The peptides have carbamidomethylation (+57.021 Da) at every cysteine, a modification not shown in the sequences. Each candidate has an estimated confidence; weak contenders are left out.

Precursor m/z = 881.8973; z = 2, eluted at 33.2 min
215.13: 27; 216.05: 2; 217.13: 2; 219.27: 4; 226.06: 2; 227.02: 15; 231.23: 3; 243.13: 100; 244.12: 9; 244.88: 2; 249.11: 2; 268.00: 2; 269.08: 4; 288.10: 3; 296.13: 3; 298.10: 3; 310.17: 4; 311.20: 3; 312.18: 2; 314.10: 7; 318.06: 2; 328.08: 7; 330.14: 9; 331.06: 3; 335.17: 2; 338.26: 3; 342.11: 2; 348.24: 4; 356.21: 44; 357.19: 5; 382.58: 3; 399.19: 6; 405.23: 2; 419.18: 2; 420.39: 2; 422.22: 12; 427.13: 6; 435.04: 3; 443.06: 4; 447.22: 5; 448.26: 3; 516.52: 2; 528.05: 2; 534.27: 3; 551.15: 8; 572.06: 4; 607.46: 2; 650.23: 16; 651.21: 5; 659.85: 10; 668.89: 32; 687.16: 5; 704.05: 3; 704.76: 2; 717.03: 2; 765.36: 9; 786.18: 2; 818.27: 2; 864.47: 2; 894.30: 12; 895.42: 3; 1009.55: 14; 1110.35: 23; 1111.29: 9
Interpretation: IELAPETDEDVESCR
Certainty: 99%
Mods: only the fixed ones | Chemical formula: C71H115N19O31S | Calculated monoisotopic mass: 1761.7727 Da | Matched intensity: 69% | Cleavages seen: 11 of 14 | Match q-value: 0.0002 | From protein: Probable flavodoxin 1 (ykuN, O34737) | Protein positions: 123-137 | Taxon: Bacillus subtilis | Residues whose order the peaks leave open: I1-E2, P5-E6, C14-R15
What each peak is:
335.17  y2
422.22  y3
551.15  y4
650.23  y5
765.36  y6
894.30  y7
1009.55  y8
1110.35  y9
668.89  y11++
243.13  b2
356.21  b3
427.13  b4
318.06  y2-NH3
659.85  y11-H2O++
338.26  b3-H2O
215.13  a2
399.19  a4
357.19  b3 isotope
651.21  y5 isotope
895.42  y7 isotope
1111.29  y9 isotope

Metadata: The sample was taken from Bacillus subtilis subsp. subtilis NCIB 3610 = ATCC 6051 = DSM 10. Recorded for this sample: strain: NCIB 3610; material: pellicle biofilm cells; time: 32 h. Digested with trypsin. Which fragmentation method? HCD. Fragment masses are of low resolution, good to about 0.5 m/z.